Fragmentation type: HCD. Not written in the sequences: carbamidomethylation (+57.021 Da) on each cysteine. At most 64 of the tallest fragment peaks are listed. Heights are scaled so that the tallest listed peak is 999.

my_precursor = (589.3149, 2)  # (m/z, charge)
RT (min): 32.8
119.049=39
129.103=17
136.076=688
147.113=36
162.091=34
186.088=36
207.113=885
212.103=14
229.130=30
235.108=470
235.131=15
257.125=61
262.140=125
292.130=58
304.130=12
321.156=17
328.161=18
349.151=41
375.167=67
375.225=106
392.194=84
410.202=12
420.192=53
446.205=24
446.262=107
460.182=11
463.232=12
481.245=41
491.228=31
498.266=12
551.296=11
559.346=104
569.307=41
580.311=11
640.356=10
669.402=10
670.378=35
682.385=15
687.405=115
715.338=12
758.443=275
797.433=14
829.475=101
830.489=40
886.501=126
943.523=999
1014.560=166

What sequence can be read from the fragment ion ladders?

The neutral mass calculated from the precursor m/z 589.3149 and charge 2+ is 1176.615 Da.

The y ladder begins at 19.018 (water plus a proton) and is read from the C-terminus:
y1 147.113: +128.095 = K
y2 262.140: +115.027 = D
y3 375.225: +113.085 = L/I
y4 446.262: +71.037 = A
y5 559.346: +113.084 = L/I
y6 687.405: +128.059 = Q
y7 758.443: +71.038 = A
y8 829.475: +71.032 = A
y9 886.501: +57.026 = G
y10 943.523: +57.022 = G
y11 1014.560: +71.037 = A
MH+ minus the last y ion: 163.06 = Y

b ions: N-terminus first, starting mass one proton (1.007):
b2 235.108: +234.101 = perhaps A + Y, or F + S, or H + P (order unknown)
b3 292.130: +57.022 = G
b4 349.151: +57.021 = G
b5 420.192: +71.041 = A
b6 491.228: +71.036 = A

Matched to YAGGAAQLALDK, 1176.614 Da calc. The ladders do not distinguish L from I.

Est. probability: 0.99
Labelled peaks: 129.103 = y1-H2O, 136.076 = imm(Y), 147.113 = y1, 186.088 = internal AGG, 207.113 = a2, 235.108 = b2, 257.125 = internal AGGA, 262.140 = y2, 292.130 = b3, 321.156 = a4, 328.161 = internal GAAQ, 349.151 = b4, 375.225 = y3, 392.194 = a5, 420.192 = b5, 446.262 = y4, 463.232 = a6, 491.228 = b6, 559.346 = y5, 580.311 = prec-H2O²⁺, 670.378 = y6-NH3, 687.405 = y6, 715.338 = b8-NH3, 758.443 = y7, 829.475 = y8, 886.501 = y9, 943.523 = y10, 1014.560 = y11